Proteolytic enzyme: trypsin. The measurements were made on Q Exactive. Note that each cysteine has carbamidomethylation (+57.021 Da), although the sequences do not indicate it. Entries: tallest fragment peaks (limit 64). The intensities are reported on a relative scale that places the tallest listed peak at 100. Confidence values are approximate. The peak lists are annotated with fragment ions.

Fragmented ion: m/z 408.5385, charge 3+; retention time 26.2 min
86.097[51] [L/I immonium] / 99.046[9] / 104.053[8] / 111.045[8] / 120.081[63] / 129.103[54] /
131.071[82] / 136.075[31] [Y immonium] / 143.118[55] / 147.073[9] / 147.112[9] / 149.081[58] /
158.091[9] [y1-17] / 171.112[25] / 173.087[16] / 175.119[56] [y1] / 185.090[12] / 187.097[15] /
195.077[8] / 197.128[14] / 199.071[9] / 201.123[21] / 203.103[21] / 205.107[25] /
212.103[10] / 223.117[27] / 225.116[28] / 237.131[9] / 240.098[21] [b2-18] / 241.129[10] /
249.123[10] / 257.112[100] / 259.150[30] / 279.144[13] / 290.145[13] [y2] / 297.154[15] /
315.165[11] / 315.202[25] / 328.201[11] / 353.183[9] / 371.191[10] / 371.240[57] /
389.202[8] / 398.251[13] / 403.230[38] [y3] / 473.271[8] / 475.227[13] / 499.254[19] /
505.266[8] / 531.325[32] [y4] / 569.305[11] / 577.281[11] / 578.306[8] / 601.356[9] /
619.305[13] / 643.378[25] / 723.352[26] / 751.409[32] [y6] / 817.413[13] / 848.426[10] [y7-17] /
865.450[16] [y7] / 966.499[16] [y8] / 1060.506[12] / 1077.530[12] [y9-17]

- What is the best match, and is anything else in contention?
  EQTNGYKLDR [99%]

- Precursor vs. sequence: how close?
  The mass error is -0.4 ppm, as the calculated m/z is 408.5387.